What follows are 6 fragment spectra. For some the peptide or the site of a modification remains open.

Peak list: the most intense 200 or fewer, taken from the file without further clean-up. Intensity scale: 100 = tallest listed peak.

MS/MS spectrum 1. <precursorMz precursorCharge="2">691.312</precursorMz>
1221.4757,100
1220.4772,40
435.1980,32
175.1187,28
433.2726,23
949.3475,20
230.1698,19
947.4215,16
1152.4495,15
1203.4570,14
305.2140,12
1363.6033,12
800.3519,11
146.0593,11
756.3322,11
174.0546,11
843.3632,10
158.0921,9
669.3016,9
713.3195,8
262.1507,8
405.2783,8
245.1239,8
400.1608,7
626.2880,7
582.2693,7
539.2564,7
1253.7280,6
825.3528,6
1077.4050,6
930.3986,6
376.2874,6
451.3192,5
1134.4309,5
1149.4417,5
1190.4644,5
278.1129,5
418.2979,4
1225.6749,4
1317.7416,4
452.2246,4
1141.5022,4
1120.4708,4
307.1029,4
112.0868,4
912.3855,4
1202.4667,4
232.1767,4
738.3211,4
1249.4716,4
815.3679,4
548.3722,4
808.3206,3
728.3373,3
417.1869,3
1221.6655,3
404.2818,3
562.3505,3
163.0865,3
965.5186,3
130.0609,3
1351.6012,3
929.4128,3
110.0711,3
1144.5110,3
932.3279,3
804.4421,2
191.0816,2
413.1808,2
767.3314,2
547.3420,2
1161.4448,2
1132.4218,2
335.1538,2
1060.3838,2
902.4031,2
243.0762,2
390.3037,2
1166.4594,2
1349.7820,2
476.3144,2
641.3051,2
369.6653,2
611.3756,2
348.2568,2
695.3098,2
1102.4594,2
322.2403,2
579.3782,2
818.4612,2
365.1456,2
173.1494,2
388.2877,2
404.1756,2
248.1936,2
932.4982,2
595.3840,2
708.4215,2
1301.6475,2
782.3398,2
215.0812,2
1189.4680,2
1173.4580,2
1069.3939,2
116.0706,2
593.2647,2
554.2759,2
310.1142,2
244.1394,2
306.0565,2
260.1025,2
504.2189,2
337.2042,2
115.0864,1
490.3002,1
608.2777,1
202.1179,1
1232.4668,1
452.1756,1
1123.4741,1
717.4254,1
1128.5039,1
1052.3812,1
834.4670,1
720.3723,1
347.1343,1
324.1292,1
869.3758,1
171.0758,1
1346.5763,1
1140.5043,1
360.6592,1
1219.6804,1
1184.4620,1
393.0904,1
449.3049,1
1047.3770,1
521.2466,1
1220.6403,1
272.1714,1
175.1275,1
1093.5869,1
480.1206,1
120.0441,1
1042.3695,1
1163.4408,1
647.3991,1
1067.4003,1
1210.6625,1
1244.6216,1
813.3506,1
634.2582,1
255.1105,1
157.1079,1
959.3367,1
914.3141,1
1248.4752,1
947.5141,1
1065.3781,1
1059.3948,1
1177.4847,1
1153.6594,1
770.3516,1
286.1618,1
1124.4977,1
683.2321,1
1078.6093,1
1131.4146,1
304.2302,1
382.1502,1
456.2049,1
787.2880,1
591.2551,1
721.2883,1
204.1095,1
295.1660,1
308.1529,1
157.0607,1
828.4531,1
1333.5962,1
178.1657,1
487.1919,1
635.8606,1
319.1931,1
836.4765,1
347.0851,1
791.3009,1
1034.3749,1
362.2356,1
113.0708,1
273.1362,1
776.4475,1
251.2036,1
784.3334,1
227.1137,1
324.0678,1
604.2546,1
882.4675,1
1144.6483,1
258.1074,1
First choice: [+304.2071]-QC[+45.9877]SSSSW[+3.9949]SR
Assignment confidence: 0.40
Alternative assignments: none in contention
Peak assignments: immonium R-NH3 (112.0868) | y1-H2O (157.1079) | y1-NH3 (158.0921) | y1 (175.1187) | y2-H2O (244.1394) | y2-NH3 (245.1239) | y2 (262.1507) | cleaved tag (305.2140) | int(C[+45.9877]SS-H2O) (306.0565) | int(C[+45.9877]SS) (324.0678) | int(SSW[+3.9949]-H2O) (347.1343) | int(SSW[+3.9949]) (365.1456) | a1 (405.2783) | b1 (433.2726) | y3-NH3 (435.1980) | int(SSSW[+3.9949]) (452.1756) | y3 (452.2246) | y4-H2O (521.2466) | y4 (539.2564) | a2 (554.2759) | b2 (582.2693) | y5-H2O (608.2777) | y5 (626.2880) | a3 (641.3051) | b3 (669.3016) | y6-H2O (695.3098) | y6 (713.3195) | a4 (728.3373) | b4-H2O (738.3211) | b4 (756.3322) | y7-H2O (782.3398) | y7 (800.3519) | a5 (815.3679) | b5-H2O (825.3528) | b5 (843.3632) | a6 (902.4031) | b6-H2O (912.3855) | b6 (930.3986) | y8-NH3 (932.3279) | y8 (949.3475) | b7-H2O (1102.4594) | b7 (1120.4708)

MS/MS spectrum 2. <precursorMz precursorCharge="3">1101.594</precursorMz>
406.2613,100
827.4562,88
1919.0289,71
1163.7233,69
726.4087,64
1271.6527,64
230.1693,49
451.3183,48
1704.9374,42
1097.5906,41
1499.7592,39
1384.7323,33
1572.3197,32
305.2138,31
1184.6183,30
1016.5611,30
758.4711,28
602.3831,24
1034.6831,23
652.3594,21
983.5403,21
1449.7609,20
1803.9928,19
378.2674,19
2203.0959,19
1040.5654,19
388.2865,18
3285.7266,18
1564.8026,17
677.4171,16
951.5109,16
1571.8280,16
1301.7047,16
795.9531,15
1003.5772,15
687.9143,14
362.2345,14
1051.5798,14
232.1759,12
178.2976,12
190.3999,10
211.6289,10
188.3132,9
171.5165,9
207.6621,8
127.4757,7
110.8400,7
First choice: (+304.21)-TPVK(+304.21)EPNSENVDISSGGGVTGW(+31.99)K(+304.21)
Assignment confidence: 0.90
Alternative assignments: none in contention
PTMs: a TMTpro tag on the N-terminus, a TMTpro tag on K4, dioxidation on W22 and a TMTpro tag on K23; Backbone bonds with an ion: 17 of 22
Peak assignments: cleaved tag (305.2138) | a1 (378.2674) | b1 (406.2613) | y1 (451.3183) | b3 (602.3831) | y2-NH3 (652.3594) | b7++ (687.9143) | y3 (726.4087) | int(PVK(+304.21)E) (758.4711) | b9++ (795.9531) | y4 (827.4562) | b12-NH3++ (951.5109) | y6 (983.5403) | b13++ (1016.5611) | b4 (1034.6831) | y7 (1040.5654) | y8 (1097.5906) | b5 (1163.7233) | y9 (1184.6183) | y10 (1271.6527) | y11 (1384.7323) | y12 (1499.7592) | b10 (1704.9374) | b11 (1803.9928) | b12 (1919.0289)

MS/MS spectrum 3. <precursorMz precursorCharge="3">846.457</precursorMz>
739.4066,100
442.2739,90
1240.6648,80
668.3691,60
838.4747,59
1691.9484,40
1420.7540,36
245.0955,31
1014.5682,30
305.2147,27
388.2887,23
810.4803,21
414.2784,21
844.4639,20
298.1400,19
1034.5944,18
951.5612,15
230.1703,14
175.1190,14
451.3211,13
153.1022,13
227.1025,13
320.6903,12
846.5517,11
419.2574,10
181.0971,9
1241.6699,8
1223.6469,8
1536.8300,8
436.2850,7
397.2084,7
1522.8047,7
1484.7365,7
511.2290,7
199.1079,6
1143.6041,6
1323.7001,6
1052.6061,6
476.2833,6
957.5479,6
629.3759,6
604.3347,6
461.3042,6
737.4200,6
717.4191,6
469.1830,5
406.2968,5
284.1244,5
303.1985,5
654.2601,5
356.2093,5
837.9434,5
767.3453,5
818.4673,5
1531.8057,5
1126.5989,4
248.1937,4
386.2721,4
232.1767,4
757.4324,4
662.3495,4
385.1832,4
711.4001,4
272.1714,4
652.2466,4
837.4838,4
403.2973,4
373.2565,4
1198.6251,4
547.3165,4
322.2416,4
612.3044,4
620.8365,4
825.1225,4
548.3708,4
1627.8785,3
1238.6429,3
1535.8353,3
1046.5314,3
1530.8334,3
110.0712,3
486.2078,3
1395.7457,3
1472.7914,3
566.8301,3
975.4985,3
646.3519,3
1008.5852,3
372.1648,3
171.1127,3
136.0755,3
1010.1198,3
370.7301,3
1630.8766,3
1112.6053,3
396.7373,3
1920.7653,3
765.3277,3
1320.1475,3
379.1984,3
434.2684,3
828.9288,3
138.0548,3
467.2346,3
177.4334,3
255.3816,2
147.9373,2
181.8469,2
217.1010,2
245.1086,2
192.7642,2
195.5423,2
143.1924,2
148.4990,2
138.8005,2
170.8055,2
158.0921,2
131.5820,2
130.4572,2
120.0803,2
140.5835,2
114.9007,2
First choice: (+304.21)-HPEAVLTPM(+15.99)PEGLSQQQVVR selected as M+1
Assignment confidence: 0.80
Alternative assignments: (+304.21)-HPEAVLTP(+15.99)MPEGLSQQQVVR selected as M+1 (0.20)
Same sequence; the site is what is uncertain.
Peak assignments for the first candidate: immonium H (110.0712) | y1-NH3 (158.0921) | int(AV) (171.1127) | y1 (175.1190) | int(TP-H2O) (181.0971) | int(TP) (199.1079) | int(PM(+15.99)-CO) (217.1010) | int(PE) (227.1025) | int(PM(+15.99)) (245.0955) | int(PEG) (284.1244) | int(PEA) (298.1400) | cleaved tag (305.2147) | y3 (373.2565) | int(QQQ) (385.1832) | int(PEAV) (397.2084) | a1 (414.2784) | b1 (442.2739) | b6++ (476.2833) | y11++ (620.8365) | y5 (629.3759) | b3 (668.3691) | b4 (739.4066) | y6 (757.4324) | a5 (810.4803) | b13-H2O++ (837.9434) | b5 (838.4747) | y7 (844.4639) | b6 (951.5612) | y8 (957.5479) | y9 (1014.5682) | b7-H2O (1034.5944) | b7 (1052.6061) | y10 (1143.6041) | y11-NH3 (1223.6469) | y11 (1240.6648) | y11 13C (1241.6699) | y12-CH4SO (1323.7001) | y13-CH4SO (1420.7540)

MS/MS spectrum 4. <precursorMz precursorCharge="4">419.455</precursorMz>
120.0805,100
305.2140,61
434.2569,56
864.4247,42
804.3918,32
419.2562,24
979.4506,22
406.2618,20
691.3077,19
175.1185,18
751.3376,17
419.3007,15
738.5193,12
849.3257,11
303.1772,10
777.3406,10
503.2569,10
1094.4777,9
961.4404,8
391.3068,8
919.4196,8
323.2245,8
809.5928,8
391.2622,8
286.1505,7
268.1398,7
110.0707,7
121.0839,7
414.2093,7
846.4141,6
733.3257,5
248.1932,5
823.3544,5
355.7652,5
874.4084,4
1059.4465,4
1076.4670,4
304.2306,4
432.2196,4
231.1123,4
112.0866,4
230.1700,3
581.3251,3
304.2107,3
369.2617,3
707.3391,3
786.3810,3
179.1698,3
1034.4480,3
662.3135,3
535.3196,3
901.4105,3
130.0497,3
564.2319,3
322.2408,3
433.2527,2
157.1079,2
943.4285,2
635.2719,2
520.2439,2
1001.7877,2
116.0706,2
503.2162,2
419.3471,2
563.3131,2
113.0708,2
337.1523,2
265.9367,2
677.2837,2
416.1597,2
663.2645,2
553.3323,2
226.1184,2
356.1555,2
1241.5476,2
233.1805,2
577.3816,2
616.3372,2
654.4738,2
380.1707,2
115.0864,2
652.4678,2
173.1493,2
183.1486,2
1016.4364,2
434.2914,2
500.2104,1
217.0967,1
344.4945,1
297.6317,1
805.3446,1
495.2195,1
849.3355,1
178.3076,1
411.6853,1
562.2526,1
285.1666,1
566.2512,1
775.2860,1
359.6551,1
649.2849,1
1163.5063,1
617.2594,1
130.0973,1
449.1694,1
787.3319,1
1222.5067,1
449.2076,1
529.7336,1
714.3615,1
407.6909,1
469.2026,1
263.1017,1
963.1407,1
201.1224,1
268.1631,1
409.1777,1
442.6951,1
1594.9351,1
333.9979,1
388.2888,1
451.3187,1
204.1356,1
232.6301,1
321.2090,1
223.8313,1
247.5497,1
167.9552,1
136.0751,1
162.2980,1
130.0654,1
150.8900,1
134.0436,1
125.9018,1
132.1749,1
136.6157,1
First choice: (+304.21)-EFDDLPLAEQR with a calcium ion in place of two protons (+37.947 Da); the site is not settled
Assignment confidence: 0.90
Alternative assignments: none in contention
Peak assignments: immonium R-NH3 (112.0866) | immonium F (120.0805) | immonium F 13C (121.0839) | y1-H2O (157.1079) | y1 (175.1185) | int(FD) (263.1017) | y2-H2O (285.1666) | y2-NH3 (286.1505) | y2 (303.1772) | cleaved tag (305.2140) | a1 (406.2618) | y3-H2O (414.2093) | y3 (432.2196) | b1 (434.2569) | y4 (503.2569) | a2 (553.3323) | b2-H2O (563.3131) | b2 (581.3251) | y5 (616.3372) | b4 (849.3257) | y8-H2O (961.4404) | y8 (979.4506) | y9-H2O (1076.4670) | y9 (1094.4777) | y10 (1241.5476)

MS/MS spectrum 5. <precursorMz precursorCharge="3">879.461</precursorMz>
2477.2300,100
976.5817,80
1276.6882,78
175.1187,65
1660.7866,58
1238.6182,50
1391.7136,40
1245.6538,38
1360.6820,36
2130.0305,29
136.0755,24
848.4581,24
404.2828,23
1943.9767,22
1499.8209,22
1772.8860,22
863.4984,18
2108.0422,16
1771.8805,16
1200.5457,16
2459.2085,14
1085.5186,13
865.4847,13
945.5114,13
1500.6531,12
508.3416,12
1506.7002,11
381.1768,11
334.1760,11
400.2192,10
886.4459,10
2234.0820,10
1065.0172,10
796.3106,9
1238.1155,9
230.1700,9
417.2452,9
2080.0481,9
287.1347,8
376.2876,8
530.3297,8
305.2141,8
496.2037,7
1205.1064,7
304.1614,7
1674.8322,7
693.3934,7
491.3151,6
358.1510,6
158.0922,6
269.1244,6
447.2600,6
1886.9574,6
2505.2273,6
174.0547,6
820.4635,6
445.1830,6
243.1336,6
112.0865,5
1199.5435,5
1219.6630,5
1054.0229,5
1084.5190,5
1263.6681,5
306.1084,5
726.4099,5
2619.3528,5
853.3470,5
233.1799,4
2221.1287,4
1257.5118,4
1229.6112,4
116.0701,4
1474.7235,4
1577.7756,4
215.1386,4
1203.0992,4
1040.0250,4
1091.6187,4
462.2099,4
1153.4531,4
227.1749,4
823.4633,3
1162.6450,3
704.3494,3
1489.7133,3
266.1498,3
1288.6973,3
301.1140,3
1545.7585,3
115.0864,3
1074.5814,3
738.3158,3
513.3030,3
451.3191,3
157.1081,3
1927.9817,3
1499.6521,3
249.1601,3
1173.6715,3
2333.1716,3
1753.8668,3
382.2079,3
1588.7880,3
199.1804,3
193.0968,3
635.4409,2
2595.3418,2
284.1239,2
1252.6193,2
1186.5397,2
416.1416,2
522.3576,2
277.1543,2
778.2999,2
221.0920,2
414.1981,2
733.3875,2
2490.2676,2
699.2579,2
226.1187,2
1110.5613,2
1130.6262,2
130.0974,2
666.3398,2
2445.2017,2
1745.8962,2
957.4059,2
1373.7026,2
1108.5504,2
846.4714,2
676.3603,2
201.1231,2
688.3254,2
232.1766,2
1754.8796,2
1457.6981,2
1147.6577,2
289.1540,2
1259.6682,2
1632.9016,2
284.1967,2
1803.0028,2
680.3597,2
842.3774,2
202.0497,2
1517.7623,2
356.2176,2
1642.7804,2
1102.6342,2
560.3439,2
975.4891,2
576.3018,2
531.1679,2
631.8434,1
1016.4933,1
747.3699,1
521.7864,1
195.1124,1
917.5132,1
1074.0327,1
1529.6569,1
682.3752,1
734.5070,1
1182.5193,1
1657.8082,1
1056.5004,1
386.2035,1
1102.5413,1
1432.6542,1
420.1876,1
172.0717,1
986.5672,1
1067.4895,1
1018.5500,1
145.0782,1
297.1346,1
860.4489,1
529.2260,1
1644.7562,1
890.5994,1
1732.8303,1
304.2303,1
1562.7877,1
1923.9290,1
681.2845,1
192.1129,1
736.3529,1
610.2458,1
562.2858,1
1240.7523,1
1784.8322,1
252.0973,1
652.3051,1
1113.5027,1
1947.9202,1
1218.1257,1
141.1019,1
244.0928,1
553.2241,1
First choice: (+304.21)-VSW(+31.99)RPPADDGGADILGYILER
Assignment confidence: 0.90
Alternative assignments: none in contention
PTMs: a TMTpro tag on the N-terminus and dioxidation on W3; Backbone bonds with an ion: 20 of 20
Peak assignments: immonium R-NH3 (112.0865) | immonium Y (136.0755) | y1-H2O (157.1081) | y1-NH3 (158.0922) | y1 (175.1187) | int(GY-CO) (193.0968) | int(PP) (195.1124) | int(IL-CO) (199.1804) | int(LE-CO) (215.1386) | int(GY) (221.0920) | int(IL) (227.1749) | int(LE) (243.1336) | int(GAD) (244.0928) | int(YI-CO) (249.1601) | int(PPA) (266.1498) | int(YI) (277.1543) | int(PAD) (284.1239) | int(ILG) (284.1967) | y2-NH3 (287.1347) | int(DGGA) (301.1140) | y2 (304.1614) | cleaved tag (305.2141) | int(SW(+31.99)) (306.1084) | int(LGY) (334.1760) | int(ILE) (356.2176) | a1 (376.2876) | int(PPAD) (381.1768) | y3-NH3 (400.2192) | b1 (404.2828) | y3 (417.2452) | int(ILGY) (447.2600) | int(SW(+31.99)R) (462.2099) | b2 (491.3151) | int(PPADD) (496.2037) | y4-NH3 (513.3030) | b6-NH3++ (521.7864) | y4 (530.3297) | int(PPADDG) (553.2241) | y5-NH3 (676.3603) | y5 (693.3934) | y6-NH3 (733.3875) | y7-NH3 (846.4714) | b4-NH3 (848.4581) | y7 (863.4984) | b4 (865.4847) | y17++ (886.4459) | b5-NH3 (945.5114) | y8 (976.5817) | b17++ (1054.0229) | y19-NH3++ (1065.0172) | y9-NH3 (1074.5814) | y9 (1091.6187) | a7 (1102.6342) | b18++ (1110.5613) | b7 (1130.6262) | y10 (1162.6450) | y11 (1219.6630) | b8 (1245.6538) | y12-NH3 (1259.6682) | y12 (1276.6882) | b9 (1360.6820) | y13-H2O (1373.7026) | y13 (1391.7136) | b11-NH3 (1457.6981) | b11 (1474.7235) | y14-NH3 (1489.7133) | a12 (1517.7623) | b12 (1545.7585) | y15 (1577.7756) | b13-H2O (1642.7804) | y16-NH3 (1657.8082) | b13 (1660.7866) | y16 (1674.8322) | y17-H2O (1753.8668) | y17-H2O 13C (1754.8796) | y17 (1771.8805) | y17 13C (1772.8860) | b15 (1886.9574) | y18 (1927.9817) | b16 (1943.9767)

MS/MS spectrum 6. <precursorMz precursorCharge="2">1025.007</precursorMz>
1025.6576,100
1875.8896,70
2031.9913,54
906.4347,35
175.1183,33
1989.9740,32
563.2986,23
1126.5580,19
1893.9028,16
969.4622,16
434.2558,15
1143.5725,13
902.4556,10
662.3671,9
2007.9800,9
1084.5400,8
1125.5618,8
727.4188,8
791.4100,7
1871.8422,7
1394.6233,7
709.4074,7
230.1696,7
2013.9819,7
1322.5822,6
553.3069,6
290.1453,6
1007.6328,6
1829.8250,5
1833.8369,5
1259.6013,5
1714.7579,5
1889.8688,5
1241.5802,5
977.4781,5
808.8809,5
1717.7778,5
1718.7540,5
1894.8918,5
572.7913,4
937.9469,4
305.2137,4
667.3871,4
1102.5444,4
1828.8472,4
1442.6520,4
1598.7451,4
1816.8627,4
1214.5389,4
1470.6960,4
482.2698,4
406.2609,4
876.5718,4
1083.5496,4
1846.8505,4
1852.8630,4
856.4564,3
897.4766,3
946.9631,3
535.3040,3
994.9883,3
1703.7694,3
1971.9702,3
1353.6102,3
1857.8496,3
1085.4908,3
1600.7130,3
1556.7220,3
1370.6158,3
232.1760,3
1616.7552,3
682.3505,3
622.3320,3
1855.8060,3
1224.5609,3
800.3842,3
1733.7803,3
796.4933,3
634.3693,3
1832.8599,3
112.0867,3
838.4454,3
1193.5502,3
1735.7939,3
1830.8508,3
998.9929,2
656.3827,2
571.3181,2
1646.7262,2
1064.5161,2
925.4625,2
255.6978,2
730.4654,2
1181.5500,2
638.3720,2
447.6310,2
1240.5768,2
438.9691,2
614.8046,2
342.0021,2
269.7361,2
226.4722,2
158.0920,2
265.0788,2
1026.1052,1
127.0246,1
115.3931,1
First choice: (+304.21)-EEVEDASEEAPLRDR
Assignment confidence: 0.99
Alternative assignments: none in contention
PTMs: a TMTpro tag on the N-terminus; Backbone bonds with an ion: 11 of 14
Peak assignments: immonium R-NH3 (112.0867) | y1-NH3 (158.0920) | y1 (175.1183) | y2 (290.1453) | cleaved tag (305.2137) | a1 (406.2609) | b1 (434.2558) | int(PLRD) (482.2698) | a2 (535.3040) | b2 (563.2986) | a3 (634.3693) | y5-H2O (638.3720) | y5 (656.3827) | b3 (662.3671) | y6-H2O (709.4074) | y6 (727.4188) | b4 (791.4100) | y7-H2O (838.4454) | y7 (856.4564) | b5 (906.4347) | b14++ (937.9469) | b6 (977.4781) | y10-H2O (1125.5618) | y10 (1143.5725) | b8 (1193.5502) | y11-NH3 (1241.5802) | b9 (1322.5822) | y12-NH3 (1370.6158) | b14-NH3 (1857.8496)

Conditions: The sample comes from Mus musculus. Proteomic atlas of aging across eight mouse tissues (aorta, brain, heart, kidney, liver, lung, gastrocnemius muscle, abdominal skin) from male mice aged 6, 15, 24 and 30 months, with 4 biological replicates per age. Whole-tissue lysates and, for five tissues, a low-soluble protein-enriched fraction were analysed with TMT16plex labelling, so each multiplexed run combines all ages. enzyme=trypsin. Analysis was carried out on Orbitrap Fusion Lumos.